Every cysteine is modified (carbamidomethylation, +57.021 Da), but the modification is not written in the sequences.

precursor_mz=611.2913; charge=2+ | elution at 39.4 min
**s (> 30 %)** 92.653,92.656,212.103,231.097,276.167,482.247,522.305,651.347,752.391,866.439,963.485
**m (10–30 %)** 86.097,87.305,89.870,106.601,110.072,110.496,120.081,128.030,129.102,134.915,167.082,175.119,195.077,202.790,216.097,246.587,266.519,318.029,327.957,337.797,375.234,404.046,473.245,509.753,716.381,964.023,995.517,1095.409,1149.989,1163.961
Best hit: EEPNTEFVTR
Confidence: confident
Also possible: none close
Modified residues: none | Chemical formula: C52H80N14O20 | Calculated mass: 1220.5673 Da | Precursor error: +0.6 ppm | Intensity explained: 56% | Bonds covered: 8 of 9 | Taxon: Sparus aurata | Residues the ladder does not order: none
Fragment annotation:
  963.485 y8
  752.391 y6
  522.305 y4
  866.439 y7
  212.103 int. PN
  482.247 y8++
  231.097 a2
  651.347 y5
  276.167 y2
  473.245 y8-H2O++
  120.081 immonium F
  375.234 y3
  175.119 y1
  216.097 int. NT

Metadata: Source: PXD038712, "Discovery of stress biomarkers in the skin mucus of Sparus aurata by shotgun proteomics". Origin (species): Sparus aurata. Experimental condition: material: skin mucus; treatment: hypoxia. Peptides were generated by digestion with trypsin. Acquisition instrument: Q Exactive.